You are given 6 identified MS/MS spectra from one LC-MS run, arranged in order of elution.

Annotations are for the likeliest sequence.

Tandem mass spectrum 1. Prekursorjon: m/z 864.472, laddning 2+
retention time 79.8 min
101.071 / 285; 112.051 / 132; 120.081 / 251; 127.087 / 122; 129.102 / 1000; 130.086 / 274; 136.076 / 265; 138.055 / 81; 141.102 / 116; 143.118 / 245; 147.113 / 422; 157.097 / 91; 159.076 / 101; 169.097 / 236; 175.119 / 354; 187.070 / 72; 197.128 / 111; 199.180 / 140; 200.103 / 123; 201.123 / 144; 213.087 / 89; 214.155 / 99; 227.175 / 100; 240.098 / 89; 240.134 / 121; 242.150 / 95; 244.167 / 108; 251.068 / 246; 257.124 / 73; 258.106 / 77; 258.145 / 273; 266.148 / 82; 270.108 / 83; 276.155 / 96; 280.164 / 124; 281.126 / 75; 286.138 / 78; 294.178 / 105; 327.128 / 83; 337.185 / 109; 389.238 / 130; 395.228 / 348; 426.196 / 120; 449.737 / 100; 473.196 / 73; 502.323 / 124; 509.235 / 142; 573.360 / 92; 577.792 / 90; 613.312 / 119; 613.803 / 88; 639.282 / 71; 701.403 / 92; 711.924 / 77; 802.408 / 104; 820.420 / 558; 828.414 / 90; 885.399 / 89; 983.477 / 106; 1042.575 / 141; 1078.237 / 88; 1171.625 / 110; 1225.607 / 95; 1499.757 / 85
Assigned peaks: 147.113 y1+; 276.155 y2+; 389.238 y3+; 502.323 y4+; 573.360 y5+; 1042.575 y10+; 1171.625 y11+; 1499.757 y14+; 449.737 b9++; 577.792 b11++; 1225.607 b12+; 613.312 b12++; 129.102 y1-H2O+; 130.086 y1-NH3+; 258.145 y2-H2O+; 101.071 immonium Q
Top hit: KVEQAEAAAQQALIEK at M+1 - 99%
Source protein: Uncharacterized protein (D9Q98_004762, A0A9D4YXR7)
Residues: 319-334

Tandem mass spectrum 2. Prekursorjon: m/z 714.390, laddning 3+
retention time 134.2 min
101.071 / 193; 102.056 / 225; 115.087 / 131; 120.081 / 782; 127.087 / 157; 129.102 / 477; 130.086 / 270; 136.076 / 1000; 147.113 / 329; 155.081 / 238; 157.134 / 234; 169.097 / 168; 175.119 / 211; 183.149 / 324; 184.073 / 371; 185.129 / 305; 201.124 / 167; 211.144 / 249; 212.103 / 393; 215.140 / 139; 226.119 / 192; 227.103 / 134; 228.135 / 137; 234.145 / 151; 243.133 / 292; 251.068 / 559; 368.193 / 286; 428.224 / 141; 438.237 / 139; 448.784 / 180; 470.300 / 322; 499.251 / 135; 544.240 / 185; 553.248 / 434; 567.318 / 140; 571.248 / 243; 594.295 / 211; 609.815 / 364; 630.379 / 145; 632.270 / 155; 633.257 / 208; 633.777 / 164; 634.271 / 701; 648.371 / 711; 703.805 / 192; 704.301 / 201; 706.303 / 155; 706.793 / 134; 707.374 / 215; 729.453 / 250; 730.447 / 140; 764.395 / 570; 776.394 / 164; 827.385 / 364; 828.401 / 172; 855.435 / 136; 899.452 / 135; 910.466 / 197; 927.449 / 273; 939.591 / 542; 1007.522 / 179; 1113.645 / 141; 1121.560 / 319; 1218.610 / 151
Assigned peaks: 147.113 y1+; 630.379 y5+; 729.453 y6+; 939.591 y8+; 470.300 y8++; 1113.645 y10+; 185.129 b2+; 499.251 b5+; 827.385 b9+; 129.102 y1-H2O+; 130.086 y1-NH3+; 648.371 y12-H2O++; 157.134 a2+; 567.318 int(PLVQE); 101.071 immonium Q; 102.056 immonium E
Top hit: LAENAGGVDVTSSPLVQELLK at M+1 - 90%
Source protein: Uncharacterized protein (D9Q98_008836, A0A9D4TIQ2)
Residues: 53-73

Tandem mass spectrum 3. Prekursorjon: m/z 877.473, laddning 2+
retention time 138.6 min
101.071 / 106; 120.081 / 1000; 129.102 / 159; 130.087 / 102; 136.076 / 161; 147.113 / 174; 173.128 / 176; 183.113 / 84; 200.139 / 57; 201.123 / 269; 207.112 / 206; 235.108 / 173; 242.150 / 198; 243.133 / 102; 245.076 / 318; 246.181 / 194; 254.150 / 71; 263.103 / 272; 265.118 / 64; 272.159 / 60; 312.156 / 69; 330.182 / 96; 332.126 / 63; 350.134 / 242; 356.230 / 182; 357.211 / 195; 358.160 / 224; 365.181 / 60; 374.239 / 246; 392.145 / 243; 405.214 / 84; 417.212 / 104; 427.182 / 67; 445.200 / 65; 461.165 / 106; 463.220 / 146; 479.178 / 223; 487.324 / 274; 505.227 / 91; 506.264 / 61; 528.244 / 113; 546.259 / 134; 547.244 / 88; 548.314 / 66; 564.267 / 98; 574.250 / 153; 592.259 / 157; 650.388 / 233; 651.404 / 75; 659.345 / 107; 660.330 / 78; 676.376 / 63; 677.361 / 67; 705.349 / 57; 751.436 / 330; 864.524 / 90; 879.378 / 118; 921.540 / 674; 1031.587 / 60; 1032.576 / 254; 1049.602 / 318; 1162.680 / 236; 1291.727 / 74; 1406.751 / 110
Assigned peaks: 147.113 y1+; 246.181 y2+; 374.239 y3+; 487.324 y4+; 650.388 y5+; 751.436 y6+; 864.524 y7+; 921.540 y8+; 1049.602 y9+; 1162.680 y10+; 1291.727 y11+; 1406.751 y12+; 201.123 b2+; 463.220 b4+; 592.259 b5+; 705.349 b6+; 129.102 y1-H2O+; 130.087 y1-NH3+; 356.230 y3-H2O+; 357.211 y3-NH3+; 1031.587 y9-H2O+; 1032.576 y9-NH3+; 183.113 b2-H2O+; 330.182 b3-H2O+; 574.250 b5-H2O+; 173.128 a2+; 564.267 a5+; 207.112 int(SF-CO); 235.108 int(SF); 242.150 int(LQ); 243.133 int(EL); 245.076 int(DE); 254.150 int(GLT-H2O); 263.103 int(FD); 265.118 int(TY); 272.159 int(GLT); 332.126 int(SFD-H2O); 350.134 int(SFD); 358.160 int(DEL); 392.145 int(FDE); 405.214 int(YLQ); 479.178 int(SFDE); 505.227 int(FDEL); 506.264 int(TYLQ); 101.071 immonium Q; 120.081 immonium F; 136.076 immonium Y
Top hit: LSFDELQGLTYLQVK - 99%
Source protein: 33kDa oxygen evolving protein of photosystem II (D9Q98_002581, A0A9D4TTL9)
Residues: 58-72

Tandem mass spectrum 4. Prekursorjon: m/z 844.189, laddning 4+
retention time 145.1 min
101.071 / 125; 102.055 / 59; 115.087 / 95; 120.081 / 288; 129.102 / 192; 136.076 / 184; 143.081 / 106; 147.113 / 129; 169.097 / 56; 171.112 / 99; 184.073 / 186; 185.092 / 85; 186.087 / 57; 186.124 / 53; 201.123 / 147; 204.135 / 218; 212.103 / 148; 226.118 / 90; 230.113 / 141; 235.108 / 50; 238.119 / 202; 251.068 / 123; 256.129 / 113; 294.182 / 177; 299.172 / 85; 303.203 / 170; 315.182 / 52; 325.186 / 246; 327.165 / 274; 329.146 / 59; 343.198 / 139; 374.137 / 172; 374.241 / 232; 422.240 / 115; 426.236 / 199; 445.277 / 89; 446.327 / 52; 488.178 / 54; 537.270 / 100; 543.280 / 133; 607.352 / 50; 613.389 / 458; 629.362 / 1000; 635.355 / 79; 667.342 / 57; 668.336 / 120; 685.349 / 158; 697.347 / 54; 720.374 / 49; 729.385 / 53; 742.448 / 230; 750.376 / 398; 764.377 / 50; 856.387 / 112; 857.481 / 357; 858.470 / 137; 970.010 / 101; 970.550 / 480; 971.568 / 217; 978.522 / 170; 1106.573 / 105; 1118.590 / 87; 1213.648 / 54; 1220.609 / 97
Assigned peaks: 147.113 y1+; 204.135 y2+; 303.203 y3+; 374.241 y4+; 445.277 y5+; 629.362 y7+; 315.182 y7++; 742.448 y8+; 857.481 y9+; 970.550 y10+; 970.010 y20++; 143.081 b2+; 230.113 b3+; 343.198 b4+; 685.349 b7+; 978.522 b10+; 1106.573 b11+; 1220.609 b13+; 129.102 y1-H2O+; 186.124 y2-H2O+; 720.374 y14-NH3++; 212.103 b3-H2O+; 325.186 b4-H2O+; 667.342 b7-H2O+; 668.336 b7-NH3+; 115.087 a2+; 171.112 int(GL); 185.092 int(PS); 186.087 int(QG); 201.123 int(SL); 238.119 int(PTG-H2O); 256.129 int(PTG); 294.182 int(PPV); 299.172 int(AAVG); 327.165 int(PSAA); 329.146 int(GGVD); 374.137 int(PM[Oxidation]E); 422.240 int(PPVQ); 426.236 int(PTGLG); 101.071 immonium Q; 102.055 immonium E
Top hit: AASLLNDPPVQGGVDPTGLGGPM[Oxidation]EILDIPSAAVGK at M+1 - 95%
Source protein: WW domain-containing protein (D9Q98_000225, A0A9D4TXT4)
Residues: 117-151

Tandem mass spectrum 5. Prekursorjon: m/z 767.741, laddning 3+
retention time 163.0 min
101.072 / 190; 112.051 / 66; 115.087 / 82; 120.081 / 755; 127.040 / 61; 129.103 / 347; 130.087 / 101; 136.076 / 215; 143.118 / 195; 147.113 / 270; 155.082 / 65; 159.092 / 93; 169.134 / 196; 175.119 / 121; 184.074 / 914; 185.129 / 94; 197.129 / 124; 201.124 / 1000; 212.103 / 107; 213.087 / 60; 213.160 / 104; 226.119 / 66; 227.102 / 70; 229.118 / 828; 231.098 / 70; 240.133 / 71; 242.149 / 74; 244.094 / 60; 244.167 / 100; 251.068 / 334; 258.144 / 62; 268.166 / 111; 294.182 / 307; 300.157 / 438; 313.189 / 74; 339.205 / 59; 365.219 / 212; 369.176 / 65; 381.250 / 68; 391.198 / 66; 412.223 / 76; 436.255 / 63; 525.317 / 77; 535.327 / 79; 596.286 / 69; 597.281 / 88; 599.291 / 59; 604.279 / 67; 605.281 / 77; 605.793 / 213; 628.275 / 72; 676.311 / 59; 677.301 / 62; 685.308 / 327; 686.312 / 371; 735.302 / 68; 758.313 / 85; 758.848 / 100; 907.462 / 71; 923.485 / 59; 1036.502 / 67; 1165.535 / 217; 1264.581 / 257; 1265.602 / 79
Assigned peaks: 147.113 y1+; 294.182 y2+; 365.219 y3+; 436.255 y4+; 535.327 y5+; 268.166 y5++; 907.462 y8+; 1036.502 y9+; 1165.535 y10+; 229.118 b2+; 300.157 b3+; 129.103 y1-H2O+; 130.087 y1-NH3+; 201.124 a2+; 169.134 int(PV-CO); 185.129 int(LA); 197.129 int(PV); 213.160 int(LV); 242.149 int(VAA); 244.094 int(DQ); 381.250 int(PVAL); 101.072 immonium Q; 120.081 immonium F
Top hit: DLAVGSPVALLVEEEDQVAAFK at M+1 - 99%
Source protein: Dihydrolipoamide acetyltransferase component of pyruvate dehydrogenase complex (D9Q98_005680, A0A9D4YWC9)
Residues: 129-150

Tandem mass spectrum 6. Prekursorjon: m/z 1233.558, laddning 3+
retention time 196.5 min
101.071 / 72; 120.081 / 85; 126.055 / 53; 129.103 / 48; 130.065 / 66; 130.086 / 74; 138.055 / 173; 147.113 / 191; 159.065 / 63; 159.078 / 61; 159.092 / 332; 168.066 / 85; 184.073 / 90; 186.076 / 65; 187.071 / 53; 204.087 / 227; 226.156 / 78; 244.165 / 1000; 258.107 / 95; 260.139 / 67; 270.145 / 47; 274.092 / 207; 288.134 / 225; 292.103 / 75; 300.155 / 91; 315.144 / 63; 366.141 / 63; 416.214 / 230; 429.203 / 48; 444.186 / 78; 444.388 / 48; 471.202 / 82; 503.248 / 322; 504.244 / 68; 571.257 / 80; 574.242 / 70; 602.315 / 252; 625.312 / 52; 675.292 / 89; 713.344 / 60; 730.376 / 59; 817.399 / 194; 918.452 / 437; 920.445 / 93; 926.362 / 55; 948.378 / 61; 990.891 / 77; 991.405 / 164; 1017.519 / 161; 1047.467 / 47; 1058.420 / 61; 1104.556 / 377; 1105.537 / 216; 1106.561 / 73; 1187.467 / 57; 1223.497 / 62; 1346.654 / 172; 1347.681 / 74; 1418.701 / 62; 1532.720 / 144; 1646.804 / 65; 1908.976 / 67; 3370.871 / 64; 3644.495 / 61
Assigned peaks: 147.113 y1+; 244.165 y2+; 416.214 y4+; 503.248 y5+; 602.315 y6+; 730.376 y7+; 817.399 y8+; 918.452 y9+; 1017.519 y10+; 1104.556 y11+; 288.134 b2+; 129.103 y1-H2O+; 130.086 y1-NH3+; 226.156 y2-H2O+; 713.344 y7-NH3+; 471.202 b4-H2O+; 571.257 b5-NH3+; 948.378 b8-NH3+; 260.139 a2+; 159.078 int(EG-CO); 187.071 int(EG); 258.107 int(QE); 300.155 int(ALD); 315.144 int(WQ); 444.186 int(EWQ); 101.071 immonium Q; 120.081 immonium F; 159.092 immonium W
Top hit: TWNSVDDFQEGEEWQEALDALESVTSQVSGDPK at M+2 - 85%; else anything else - 15%
Source protein: Uncharacterized protein (D9Q98_007898, A0A9D4YTZ3)
Residues: 11-43

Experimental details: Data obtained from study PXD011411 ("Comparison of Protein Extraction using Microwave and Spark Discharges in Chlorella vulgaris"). Sample from Chlorella vulgaris. Sample details: material: whole cells; treatment: spark discharge; extract: pellet; time: directly processed. The digesting enzyme was trypsin. Recorded with HCD fragmentation (instrument: Q Exactive).